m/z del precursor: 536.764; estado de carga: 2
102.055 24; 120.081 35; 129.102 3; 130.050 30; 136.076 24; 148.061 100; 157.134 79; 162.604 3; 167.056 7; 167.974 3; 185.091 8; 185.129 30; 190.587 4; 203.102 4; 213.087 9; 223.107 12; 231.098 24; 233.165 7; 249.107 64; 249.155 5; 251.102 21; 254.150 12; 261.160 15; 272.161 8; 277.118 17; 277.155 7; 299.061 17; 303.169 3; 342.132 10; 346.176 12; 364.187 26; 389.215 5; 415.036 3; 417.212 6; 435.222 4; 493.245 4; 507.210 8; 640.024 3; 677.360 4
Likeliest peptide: ALSYLFETE (prob. 0.99)
Molecular formula: C50H73N9O17 | Calculated monoisotopic mass: 1071.5124 Da | Explained intensity: 86% | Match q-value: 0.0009 | Protein: Uncharacterized protein YtoQ (ytoQ, O34305) | Location: 140-148 | Protein's organism: Bacillus subtilis | Neutral mass: 1071.513 Da | Order taken from the database: A1-L2, L5-E7
Peaks accounted for: 148.06 = y1; 157.13 = a2; 249.11 = y2; 120.08 = immonium F; 130.05 = y1-H2O; 185.13 = b2; 364.19 = int(LSY); 102.06 = immonium E; 136.08 = immonium Y; 231.10 = y2-H2O; 251.10 = int(SY); 277.12 = int(FE); 261.16 = int(LF); 346.18 = int(LSY-H2O); 254.15 = b3-H2O; 223.11 = int(SY-CO); 272.16 = b3; 507.21 = y4-H2O; 277.16 = int(YL); 233.17 = int(LF-CO); 417.21 = b4-H2O; 435.22 = b4; 677.36 = b6-H2O

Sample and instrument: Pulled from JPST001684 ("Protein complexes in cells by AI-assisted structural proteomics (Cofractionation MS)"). Origin (species): Bacillus subtilis subsp. subtilis str. 168. Experimental condition: strain: 168. Digestion protease: trypsin. Which instrument? Q Exactive.